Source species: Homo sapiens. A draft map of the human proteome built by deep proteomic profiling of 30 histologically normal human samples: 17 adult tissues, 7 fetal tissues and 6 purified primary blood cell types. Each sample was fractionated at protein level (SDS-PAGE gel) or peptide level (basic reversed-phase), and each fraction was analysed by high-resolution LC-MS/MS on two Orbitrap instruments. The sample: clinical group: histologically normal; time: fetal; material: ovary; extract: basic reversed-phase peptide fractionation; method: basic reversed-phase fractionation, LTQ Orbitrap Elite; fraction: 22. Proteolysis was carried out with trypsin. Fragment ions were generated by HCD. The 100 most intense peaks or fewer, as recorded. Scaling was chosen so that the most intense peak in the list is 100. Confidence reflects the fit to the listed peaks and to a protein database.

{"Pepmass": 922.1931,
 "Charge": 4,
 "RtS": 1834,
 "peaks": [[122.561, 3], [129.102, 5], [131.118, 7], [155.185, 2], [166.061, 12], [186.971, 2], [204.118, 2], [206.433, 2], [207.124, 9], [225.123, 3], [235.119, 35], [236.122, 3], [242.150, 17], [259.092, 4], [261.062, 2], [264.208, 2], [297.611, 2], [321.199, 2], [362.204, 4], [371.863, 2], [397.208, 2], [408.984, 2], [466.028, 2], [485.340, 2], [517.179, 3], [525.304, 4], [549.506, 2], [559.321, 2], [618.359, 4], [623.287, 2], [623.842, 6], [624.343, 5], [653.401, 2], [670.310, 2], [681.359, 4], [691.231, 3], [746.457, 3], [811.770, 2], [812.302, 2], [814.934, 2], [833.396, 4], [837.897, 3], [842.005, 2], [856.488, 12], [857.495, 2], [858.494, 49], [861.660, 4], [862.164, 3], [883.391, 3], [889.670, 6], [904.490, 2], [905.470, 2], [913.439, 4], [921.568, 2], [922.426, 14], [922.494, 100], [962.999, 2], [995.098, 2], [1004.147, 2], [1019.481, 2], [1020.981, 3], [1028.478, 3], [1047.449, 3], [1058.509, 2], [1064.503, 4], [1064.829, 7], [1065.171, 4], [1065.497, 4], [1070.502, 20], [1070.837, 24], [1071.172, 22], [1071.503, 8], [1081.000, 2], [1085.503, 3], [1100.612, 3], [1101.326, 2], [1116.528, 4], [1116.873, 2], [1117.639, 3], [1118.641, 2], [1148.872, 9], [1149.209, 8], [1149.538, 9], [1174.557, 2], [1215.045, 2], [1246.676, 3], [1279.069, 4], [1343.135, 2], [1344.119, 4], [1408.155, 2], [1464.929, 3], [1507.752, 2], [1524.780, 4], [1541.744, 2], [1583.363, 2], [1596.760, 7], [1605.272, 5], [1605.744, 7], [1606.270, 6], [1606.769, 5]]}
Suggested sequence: LQPHPGLEKKEEEEEEEEYDEGSNLKKQTNK with an M+1 precursor
Reliability: probable
Close rivals: none
Molecular formula: C156H246N42O61 | Monoisotopic mass: 3683.7439 Da | Protein match: Malectin (MLEC, Q14165) | Observed mass: 3684.743 Da (M+1 peak)
Labelled peaks:
- 129.102: y1-H2O
- 225.123: b2-NH3
- 242.150: b2
- 321.199: b3-H2O
- 362.204: y3
- 397.208: internal PGLE
- 517.179: internal EEEE
- 525.304: internal PGLEK
- 559.321: y10²⁺
- 618.359: y5
- 623.842: y11²⁺
- 624.343: y11²⁺+i
- 653.401: internal PGLEKK
- 681.359: y12²⁺
- 746.457: y6
- 861.660: y29⁴⁺
- 1020.981: y17²⁺
- 1070.502: y27³⁺
- 1070.837: y27³⁺+i
- 1071.172: y27³⁺+2i
- 1071.503: y27³⁺+3i
- 1081.000: b18²⁺
- 1085.503: y18²⁺
- 1100.612: y10-NH3
- 1117.639: y10
- 1118.641: y10+i
- 1246.676: y11
- 1279.069: y21²⁺
- 1507.752: y13-NH3
- 1524.780: y13
- 1596.760: y27-NH3²⁺
- 1605.272: y27²⁺